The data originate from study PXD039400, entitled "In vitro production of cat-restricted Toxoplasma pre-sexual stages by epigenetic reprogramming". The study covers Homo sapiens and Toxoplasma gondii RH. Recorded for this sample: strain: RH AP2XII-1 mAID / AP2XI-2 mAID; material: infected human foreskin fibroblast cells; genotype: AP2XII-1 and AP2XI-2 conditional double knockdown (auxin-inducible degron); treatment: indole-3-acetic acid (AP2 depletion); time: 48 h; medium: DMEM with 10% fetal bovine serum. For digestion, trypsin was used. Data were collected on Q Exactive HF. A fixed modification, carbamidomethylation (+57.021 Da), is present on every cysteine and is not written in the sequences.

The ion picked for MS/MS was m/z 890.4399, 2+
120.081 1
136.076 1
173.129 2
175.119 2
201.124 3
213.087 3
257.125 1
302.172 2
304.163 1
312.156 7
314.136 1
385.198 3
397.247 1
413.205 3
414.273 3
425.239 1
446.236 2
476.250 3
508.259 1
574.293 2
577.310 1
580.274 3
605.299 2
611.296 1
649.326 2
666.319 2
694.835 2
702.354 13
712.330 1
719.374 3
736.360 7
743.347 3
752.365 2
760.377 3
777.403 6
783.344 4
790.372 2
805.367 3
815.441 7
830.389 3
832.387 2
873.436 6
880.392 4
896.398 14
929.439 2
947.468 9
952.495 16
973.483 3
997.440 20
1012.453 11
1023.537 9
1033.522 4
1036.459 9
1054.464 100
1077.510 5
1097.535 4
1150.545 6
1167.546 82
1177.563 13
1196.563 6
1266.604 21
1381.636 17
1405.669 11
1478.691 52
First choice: SITPDVLGTCGVFEER [99%]
Modifications: only the fixed ones
Precursor mass error: +8.1 ppm
Explained intensity: 66%
Cleavages seen: 12 of 15
Protein match: T-complex protein 1 subunit eta (BN1205_054440, A0A125YFZ4)
Position in protein: 338-353
Taxon: Toxoplasma gondii
Observed mass: 1778.865 Da
Termini: one end was not made by the enzyme
Stretches of unproven order: S1-I2, G11-V12, F13-E14
Matched peaks:
mz,ion
120.081,Imm-F
173.129,a2
175.119,y1
201.124,b2
213.087,internal-PD
302.172,b3
304.163,y2
312.156,internal-PDV
314.136,internal-TPD
413.205,internal-TPDV
425.239,internal-PDVL
580.274,y4
736.360,y6
790.372,y14++
896.398,y7
997.440,y8
1036.459,y9-H2O
1054.464,y9
1167.546,y10
1266.604,y11
1381.636,y12
1478.691,y13